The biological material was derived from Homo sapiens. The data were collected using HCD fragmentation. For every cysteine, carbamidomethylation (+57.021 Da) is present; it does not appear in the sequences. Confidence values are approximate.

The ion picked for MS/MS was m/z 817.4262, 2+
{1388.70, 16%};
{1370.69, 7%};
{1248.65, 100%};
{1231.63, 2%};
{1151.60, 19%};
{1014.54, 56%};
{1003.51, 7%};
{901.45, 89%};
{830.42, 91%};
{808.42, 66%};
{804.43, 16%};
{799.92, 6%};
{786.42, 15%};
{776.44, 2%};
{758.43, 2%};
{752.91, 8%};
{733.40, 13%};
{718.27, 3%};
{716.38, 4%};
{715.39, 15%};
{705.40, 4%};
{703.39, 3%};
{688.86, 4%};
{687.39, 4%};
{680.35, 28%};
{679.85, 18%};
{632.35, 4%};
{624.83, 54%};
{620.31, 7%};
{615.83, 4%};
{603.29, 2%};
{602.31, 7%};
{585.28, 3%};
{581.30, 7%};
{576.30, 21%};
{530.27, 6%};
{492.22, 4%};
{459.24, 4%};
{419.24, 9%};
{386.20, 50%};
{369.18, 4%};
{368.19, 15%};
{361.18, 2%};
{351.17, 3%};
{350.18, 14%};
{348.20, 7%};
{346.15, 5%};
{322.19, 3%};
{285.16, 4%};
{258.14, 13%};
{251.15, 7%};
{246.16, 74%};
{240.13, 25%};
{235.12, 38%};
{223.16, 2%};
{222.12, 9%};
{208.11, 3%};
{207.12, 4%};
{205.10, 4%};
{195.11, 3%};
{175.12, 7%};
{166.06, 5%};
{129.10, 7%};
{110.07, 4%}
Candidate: Q[Deamidated]KQPHLAPLQMDAR 99%
PTMs: deamidation on Q1
Elemental formula: C70H116N22O21S
Monoisotopic mass: 1632.8406 Da
Intensity explained: 89%
Species: Homo sapiens
Residues the ladder does not order: P8-Q10
Fragment ions:
110.07	imm H
175.12	y1
207.12	int(PH-CO)
223.16	int(HL-CO)
235.12	int(PH)
240.13	b2-H2O
246.16	y2
251.15	int(HL)
258.14	b2
322.19	int(HLA)
348.20	int(PHL)
361.18	y3
368.19	b3-H2O
369.18	b3-NH3
386.20	b3
419.24	int(PHLA)
492.22	y4
576.30	y10++
602.31	b5-H2O
603.29	b5-NH3
615.83	y11-H2O++
620.31	b5
624.83	y11++
679.85	y12-H2O++
680.35	y12-NH3++
688.86	y12++
705.40	a6
715.39	b6-H2O
733.40	b6
752.91	y13++
776.44	a7
786.42	b7-H2O
804.43	b7
808.42	precursor-H2O++
830.42	y7
901.45	y8
1014.54	y9
1151.60	y10
1231.63	y11-NH3
1248.65	y11
1370.69	b12-H2O
1388.70	b12